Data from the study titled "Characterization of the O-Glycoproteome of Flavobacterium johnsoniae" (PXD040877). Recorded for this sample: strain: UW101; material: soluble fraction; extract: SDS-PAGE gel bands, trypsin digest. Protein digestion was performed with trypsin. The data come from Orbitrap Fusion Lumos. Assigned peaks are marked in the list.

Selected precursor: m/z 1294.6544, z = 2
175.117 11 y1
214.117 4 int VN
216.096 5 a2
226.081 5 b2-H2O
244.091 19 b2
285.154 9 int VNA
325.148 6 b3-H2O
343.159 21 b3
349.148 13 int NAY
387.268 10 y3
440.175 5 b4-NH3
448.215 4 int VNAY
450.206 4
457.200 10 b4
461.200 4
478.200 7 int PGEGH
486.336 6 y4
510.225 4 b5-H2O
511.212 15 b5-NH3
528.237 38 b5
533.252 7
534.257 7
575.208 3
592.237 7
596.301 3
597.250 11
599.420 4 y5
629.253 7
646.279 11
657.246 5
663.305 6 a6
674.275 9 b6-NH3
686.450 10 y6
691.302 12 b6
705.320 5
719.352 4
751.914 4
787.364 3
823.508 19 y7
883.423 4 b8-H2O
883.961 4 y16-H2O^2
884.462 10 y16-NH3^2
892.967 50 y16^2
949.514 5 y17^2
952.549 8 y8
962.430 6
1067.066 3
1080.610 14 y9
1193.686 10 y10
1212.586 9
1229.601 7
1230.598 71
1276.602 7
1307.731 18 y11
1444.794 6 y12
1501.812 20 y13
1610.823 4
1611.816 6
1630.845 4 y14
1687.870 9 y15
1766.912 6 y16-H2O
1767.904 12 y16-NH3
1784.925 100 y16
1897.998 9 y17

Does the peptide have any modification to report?
No, nothing to report.

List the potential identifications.
NEVNAYIPGEGHNLQEHSIVLVR
Conf.: confident
Alternatives: n/a

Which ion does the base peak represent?
The m/z 1784.925 peak is y16, meaning the last 16 residues (PGEGHNLQEHSIVLVR), charge 1+.

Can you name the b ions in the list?
b2, b3, b4, b5 and b6.

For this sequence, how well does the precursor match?
Calculated m/z 1294.6644 implies an error of -7.7 ppm.

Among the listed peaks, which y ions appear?
y1, y3, y4, y5, y6, y7, y8, y9, y10, y11, y12, y13, y14, y15, y16 and y17.